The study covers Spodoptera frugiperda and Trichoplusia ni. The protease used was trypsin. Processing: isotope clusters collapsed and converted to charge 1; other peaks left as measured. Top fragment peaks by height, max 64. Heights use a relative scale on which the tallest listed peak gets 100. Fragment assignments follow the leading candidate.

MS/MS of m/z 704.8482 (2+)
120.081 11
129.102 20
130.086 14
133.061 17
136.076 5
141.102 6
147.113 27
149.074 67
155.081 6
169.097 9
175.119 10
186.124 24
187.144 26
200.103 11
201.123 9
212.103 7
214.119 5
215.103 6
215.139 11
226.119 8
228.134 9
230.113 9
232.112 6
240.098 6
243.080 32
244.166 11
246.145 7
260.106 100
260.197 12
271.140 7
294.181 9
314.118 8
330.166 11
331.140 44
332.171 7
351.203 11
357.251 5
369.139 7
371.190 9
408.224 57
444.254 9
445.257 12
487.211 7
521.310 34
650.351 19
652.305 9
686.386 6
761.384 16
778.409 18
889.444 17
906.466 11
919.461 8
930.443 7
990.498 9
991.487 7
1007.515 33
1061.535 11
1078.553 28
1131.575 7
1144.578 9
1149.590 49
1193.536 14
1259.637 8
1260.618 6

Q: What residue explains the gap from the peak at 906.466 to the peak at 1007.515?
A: Between the peaks lies a gap of 101.049, matching threonine (T), for which the residue mass is 101.048.

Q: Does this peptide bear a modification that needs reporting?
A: Nope.

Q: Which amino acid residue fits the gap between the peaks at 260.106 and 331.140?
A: The distance between the peaks is 71.034, which fits the residue mass of alanine (A), 71.037.

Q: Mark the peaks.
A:
y1+: 147.113
y2+: 294.181
y3+: 351.203
y4+: 408.224
y5+: 521.310
y6+: 650.351
y7+: 778.409
y8+: 906.466
y9+: 1007.515
y10+: 1078.553
y11+: 1149.590
b2+: 260.106
b3+: 331.140
y1-H2O+: 129.102
y1-NH3+: 130.086
y7-NH3+: 761.384
y8-NH3+: 889.444
y9-NH3+: 990.498
y10-NH3+: 1061.535
y11-H2O+: 1131.575
y12-H2O+: 1259.637
y12-NH3+: 1260.618
b2-NH3+: 243.080
b3-NH3+: 314.118
a2+: 232.112
int(QA): 200.103
int(TQ-H2O): 212.103
int(IGG): 228.134
int(TQ): 230.113
int(QAA): 271.140
int(QEI): 371.190
int(TQQE): 487.211
imm F: 120.081

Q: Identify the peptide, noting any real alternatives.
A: MQAATQQEIGGFK [99%]

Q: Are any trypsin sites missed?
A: None.

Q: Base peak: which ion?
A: The ion b2+ gives the peak at m/z 260.106; it corresponds to the first 2 residues (MQ), charge 1+.